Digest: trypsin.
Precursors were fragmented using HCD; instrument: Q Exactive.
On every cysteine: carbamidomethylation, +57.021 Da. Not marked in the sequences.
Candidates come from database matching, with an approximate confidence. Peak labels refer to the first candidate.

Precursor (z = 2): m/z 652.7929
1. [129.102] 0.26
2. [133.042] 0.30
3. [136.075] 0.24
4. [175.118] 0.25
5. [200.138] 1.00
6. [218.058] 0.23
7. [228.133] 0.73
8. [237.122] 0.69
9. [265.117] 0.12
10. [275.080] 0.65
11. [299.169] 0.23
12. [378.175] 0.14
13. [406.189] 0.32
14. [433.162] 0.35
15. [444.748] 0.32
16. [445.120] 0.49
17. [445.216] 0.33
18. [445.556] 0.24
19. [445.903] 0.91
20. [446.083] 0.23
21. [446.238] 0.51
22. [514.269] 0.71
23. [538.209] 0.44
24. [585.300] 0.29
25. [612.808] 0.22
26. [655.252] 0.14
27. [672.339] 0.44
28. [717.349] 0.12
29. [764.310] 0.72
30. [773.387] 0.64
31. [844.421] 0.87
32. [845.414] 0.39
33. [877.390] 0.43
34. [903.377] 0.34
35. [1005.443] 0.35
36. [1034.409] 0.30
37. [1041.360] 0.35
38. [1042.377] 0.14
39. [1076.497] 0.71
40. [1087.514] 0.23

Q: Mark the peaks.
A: 175.118 (y1+ +R), 514.269 (y5+), 585.300 (y6+ +A), 672.339 (y7+ +S), 773.387 (y8+ +T), 844.421 (y9+ +A), 1087.514 (y11+ +GW), 218.058 (b2+ +GC), 275.080 (b3+ +G), 133.042 (immonium C(cam))

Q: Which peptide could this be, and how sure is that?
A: GCGWATSAPGNAR 0.99

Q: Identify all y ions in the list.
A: y1, y5, y6, y7, y8, y9 and y11.

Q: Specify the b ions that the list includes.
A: b2 and b3.